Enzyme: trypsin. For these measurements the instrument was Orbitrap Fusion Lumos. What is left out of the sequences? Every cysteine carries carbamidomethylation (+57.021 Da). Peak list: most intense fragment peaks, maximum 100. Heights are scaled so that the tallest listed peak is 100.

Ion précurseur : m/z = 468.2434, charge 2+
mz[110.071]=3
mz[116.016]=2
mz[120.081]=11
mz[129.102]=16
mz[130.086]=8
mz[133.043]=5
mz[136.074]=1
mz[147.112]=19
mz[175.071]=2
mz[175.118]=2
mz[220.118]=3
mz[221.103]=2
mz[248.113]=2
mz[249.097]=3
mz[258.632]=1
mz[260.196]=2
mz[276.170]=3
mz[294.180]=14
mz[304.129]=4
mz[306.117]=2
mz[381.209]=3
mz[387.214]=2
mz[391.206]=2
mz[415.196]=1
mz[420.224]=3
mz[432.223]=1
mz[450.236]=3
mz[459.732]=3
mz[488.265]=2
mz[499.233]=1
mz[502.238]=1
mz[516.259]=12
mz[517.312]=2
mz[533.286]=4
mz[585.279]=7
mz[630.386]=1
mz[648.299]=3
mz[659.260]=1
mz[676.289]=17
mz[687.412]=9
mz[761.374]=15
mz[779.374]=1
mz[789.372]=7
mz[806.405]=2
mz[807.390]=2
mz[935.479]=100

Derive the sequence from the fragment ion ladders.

Precursor m/z = 468.2434, charge = 2+, neutral mass = 934.472 Da.

y ions in order from the C-terminus, measured from water plus a proton (19.018):
y1 147.112: +128.094 = K
y2 260.196: +113.084 = L/I
y3 420.224: +160.028 = C(+57.02)
y ion 779.374: +359.150 = an unassigned stretch
Last y -> MH+ (whole peptide): 156.11 = R

The b-ion series, read from the N-terminus, with a start of 1.007 (one proton):
b ion 387.214: +386.207 = an unassigned stretch
b ion 516.259: +129.045 = E
b ion 676.289: +160.030 = C(+57.02)
b ion 789.372: +113.083 = L/I
From the end of the b ladder to the whole peptide (MH+, less water): 128.10 = K

From b 387.214, y 779.374 and the neutral mass: 230.10 = a gap (could be E + T, or M + V, in either order)

The steps fix R[gap 230.10]ECLK, where a mass stands for residues that they leave open. I and L are not distinguished.

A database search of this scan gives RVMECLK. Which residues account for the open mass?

230.10 = VM (calculated 230.109)
The whole peptide comes to 934.473 Da, against 934.472 measured.

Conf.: 0.99
Interpreted peaks: {"y1-H2O": 129.102, "y1-NH3": 130.086, "C(cam) immonium": 133.043, "y1": 147.112, "b4^2+": 258.632, "y2": 260.196, "b3": 387.214, "y3": 420.224, "precursor-NH3^2+": 459.732, "a4": 488.265, "b4-NH3": 499.233, "b4": 516.259, "b5-NH3": 659.260, "b5": 676.289, "a6": 761.374, "y6": 779.374, "b6": 789.372, "precursor": 935.479}